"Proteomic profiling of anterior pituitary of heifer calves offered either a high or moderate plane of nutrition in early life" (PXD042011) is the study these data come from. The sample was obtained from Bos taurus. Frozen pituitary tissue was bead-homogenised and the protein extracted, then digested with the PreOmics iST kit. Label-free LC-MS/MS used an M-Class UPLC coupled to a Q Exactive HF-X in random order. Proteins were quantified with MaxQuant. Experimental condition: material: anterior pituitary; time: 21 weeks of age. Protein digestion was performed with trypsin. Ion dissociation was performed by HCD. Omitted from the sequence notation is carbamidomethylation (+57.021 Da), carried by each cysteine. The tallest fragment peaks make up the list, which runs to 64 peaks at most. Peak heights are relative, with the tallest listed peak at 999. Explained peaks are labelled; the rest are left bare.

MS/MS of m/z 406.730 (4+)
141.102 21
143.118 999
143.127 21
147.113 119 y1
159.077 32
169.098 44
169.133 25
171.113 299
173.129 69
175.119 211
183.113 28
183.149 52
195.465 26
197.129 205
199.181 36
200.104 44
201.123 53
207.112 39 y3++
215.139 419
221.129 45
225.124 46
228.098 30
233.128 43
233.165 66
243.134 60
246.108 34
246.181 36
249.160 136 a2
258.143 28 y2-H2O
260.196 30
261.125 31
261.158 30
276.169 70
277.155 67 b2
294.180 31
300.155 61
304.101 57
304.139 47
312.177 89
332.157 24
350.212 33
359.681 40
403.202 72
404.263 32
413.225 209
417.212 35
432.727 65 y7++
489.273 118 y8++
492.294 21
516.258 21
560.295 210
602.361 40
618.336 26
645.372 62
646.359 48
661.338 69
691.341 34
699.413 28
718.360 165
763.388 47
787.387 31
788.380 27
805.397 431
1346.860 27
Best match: YLLSAVLTGHRHEK
Match confidence: fairly high
Modifications: none
Monoisotopic mass: 1622.8893 Da
Share of listed intensity explained: 10%
Protein match: EMILIN-1 (EMILIN1, E1BLS8)
Residues: 925-938
Organism: Bos taurus
Residues whose order the peaks leave open: Y1-L2, L3-V6, T8-R11, H12-E13
Probably co-isolated: GLEISGTFTHR/3 at m/z 406.55, with b2 171.113, y1 175.119, b3 300.155, y2 312.177, y3 413.225, y4 560.295, y7 805.397